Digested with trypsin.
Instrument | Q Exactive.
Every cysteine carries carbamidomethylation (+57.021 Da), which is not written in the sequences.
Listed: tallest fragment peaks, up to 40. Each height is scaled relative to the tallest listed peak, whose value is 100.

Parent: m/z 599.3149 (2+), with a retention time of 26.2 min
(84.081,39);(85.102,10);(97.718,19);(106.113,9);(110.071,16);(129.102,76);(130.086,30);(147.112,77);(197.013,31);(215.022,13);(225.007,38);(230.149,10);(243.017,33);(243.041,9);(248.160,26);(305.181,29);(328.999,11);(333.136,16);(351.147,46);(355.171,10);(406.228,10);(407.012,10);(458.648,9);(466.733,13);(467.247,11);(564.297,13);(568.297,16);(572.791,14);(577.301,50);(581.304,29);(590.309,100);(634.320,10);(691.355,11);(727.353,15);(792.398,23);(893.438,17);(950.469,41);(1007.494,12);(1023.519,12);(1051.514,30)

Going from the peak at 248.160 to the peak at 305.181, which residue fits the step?
Taking the difference yields 57.021, in agreement with glycine (G), residue mass 57.021.

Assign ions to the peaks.
590.309	precursor-18^2
147.112	y(1)
129.102	y(1)-18
950.469	b(10)
84.081	imm K-17
1051.514	b(11)
130.086	y(1)-17
305.181	y(3)
248.160	y(2)
792.398	b(8)
893.438	b(9)
727.353	y(7)
466.733	b(10)-18^2
564.297	y(6)
1023.519	a(11)
691.355	b(7)
406.228	y(4)
355.171	b(4)-17
230.149	y(2)-18

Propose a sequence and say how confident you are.
TGGRVYGTTGTK (confidence 0.99)

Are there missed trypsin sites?
The peptide has 1, after R4.

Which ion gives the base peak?
m/z 590.309 is precursor-18^2: the whole peptide after loss of water.

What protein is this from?
Pre-mRNA 3'-end-processing factor FIP1 (FIP1L1, Q6UN15, Homo sapiens), residues 124 to 135.